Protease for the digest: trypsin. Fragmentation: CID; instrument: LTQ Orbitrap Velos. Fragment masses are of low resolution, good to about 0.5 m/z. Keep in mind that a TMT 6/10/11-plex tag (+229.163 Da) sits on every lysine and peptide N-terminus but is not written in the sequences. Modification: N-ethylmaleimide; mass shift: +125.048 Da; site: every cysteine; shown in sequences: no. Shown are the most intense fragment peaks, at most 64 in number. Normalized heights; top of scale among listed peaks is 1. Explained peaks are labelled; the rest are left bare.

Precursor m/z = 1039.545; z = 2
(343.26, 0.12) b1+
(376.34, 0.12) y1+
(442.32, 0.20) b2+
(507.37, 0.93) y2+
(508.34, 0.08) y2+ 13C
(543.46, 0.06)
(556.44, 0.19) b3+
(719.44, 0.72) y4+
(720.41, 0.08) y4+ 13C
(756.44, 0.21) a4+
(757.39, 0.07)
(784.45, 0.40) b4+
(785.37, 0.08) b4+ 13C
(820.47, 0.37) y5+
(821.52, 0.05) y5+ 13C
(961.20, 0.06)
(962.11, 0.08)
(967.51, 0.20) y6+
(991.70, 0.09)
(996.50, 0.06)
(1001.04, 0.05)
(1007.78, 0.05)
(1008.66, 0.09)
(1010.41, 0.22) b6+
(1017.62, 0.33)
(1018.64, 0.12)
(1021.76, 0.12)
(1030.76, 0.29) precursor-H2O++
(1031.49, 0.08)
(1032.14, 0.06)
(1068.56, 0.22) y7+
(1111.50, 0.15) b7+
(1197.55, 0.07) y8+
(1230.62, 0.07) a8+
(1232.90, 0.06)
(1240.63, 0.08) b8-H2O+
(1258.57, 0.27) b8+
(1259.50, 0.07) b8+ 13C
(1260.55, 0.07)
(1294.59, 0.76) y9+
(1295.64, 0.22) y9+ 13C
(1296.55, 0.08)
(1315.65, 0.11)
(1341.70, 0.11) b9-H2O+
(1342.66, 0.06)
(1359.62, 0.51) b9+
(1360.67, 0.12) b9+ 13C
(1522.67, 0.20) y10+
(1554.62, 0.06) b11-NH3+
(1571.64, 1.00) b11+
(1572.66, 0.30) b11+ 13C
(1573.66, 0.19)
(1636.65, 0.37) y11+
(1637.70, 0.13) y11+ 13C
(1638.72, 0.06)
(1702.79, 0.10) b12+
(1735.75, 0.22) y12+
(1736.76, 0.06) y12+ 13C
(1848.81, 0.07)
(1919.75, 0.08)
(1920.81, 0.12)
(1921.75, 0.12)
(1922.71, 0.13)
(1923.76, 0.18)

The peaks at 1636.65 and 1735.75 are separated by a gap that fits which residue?
The separation is 99.10, consistent with valine (V) at residue mass 99.07.

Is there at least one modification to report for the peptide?
No, none.

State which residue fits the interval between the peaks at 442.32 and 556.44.
Observed difference: 114.12. Matching residue: asparagine (N). Residue mass: 114.04.

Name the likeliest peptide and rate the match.
LVNCPETFTPDMK
Certainty: 99%
Alternative assignments: none

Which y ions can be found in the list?
y1, y2, y4, y5, y6, y7, y8, y9, y10, y11 and y12.

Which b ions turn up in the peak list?
b1, b2, b3, b4, b6, b7, b8, b9, b11 and b12.

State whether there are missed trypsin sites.
Zero missed sites.

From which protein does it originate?
Pyruvate dehydrogenase phosphatase regulatory subunit, mitochondrial (Pdpr, Q7TSQ8), residues 353 to 365.